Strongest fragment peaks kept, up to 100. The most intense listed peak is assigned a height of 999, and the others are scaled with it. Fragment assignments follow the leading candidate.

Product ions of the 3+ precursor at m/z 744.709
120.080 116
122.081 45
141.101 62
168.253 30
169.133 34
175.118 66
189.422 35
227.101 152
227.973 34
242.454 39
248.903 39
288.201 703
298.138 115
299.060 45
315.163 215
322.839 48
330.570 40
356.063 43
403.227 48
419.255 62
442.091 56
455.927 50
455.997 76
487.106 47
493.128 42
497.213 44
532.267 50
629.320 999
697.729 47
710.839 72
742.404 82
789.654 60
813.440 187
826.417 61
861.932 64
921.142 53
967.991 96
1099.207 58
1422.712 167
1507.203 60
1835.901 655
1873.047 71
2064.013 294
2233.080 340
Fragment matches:
175.12  y(1)+
288.20  y(2)+
403.23  y(3)+
532.27  y(4)+
629.32  y(5)+
315.16  y(5)++
742.40  y(6)+
813.44  y(7)+
1422.71  y(12)+
1835.90  y(16)+
967.99  y(17)++
2064.01  y(18)+
298.14  b(3)+
141.10  a(2)+
227.10  int(PE)
120.08  F immonium
Suggested sequence: APEVNAIDPTFLEALPEDLR and a sodium ion in place of a proton (+21.982 Da), position not fixed by the fragments (0.90)

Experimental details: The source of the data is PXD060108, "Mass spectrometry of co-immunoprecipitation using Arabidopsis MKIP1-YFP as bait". The origin of the sample is Arabidopsis thaliana. Experimental condition: strain: Col-0; extract: anti-YFP co-immunoprecipitate. Cleavage enzyme: trypsin. Note that the instrument was Q Exactive. Where isotope peaks gave a fragment's charge, it was converted to its singly charged m/z.